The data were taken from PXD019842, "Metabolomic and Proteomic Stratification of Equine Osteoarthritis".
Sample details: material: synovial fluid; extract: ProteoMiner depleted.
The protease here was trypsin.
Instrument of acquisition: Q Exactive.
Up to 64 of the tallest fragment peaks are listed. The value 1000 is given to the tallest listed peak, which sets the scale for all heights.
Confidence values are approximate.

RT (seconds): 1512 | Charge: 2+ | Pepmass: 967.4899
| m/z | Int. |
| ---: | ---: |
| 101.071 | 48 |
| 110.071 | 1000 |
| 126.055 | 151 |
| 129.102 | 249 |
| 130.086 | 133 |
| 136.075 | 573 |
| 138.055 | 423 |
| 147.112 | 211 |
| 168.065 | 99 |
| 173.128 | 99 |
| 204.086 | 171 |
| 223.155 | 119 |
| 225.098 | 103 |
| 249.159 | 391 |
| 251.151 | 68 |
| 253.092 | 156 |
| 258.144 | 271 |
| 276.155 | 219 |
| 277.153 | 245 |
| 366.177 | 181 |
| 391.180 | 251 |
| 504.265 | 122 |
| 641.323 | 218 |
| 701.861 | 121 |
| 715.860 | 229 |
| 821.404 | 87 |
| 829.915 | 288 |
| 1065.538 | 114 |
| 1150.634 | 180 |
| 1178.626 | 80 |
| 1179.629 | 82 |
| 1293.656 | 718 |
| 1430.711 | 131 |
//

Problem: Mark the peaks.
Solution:
* 147.112 = y1 +K
* 276.155 = y2 +E
* 391.180 = y3 +D
* 504.265 = y4 +I
* 641.323 = y5 +H
* 277.153 = b2 +YL
* 1065.538 = b8
* 1178.626 = b9 +I
* 1293.656 = b10 +D
* 1430.711 = b11 +H
* 715.860 = b11^2+
* 829.915 = b13^2+ +ID
* 129.102 = y1-H2O
* 130.086 = y1-NH3
* 258.144 = y2-H2O
* 821.404 = b13-NH3^2+
* 249.159 = a2
* 1150.634 = a9
* 223.155 = internal-HI-CO
* 225.098 = internal-DH-CO
* 251.151 = internal-HI
* 253.092 = internal-DH
* 366.177 = internal-IDH
* 101.071 = immonium Q
* 110.071 = immonium H
* 136.075 = immonium Y
* 1179.629 = b9 iso1

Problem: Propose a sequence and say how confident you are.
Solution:
1. YLYLRNNQIDHIDEK (prob. 99%)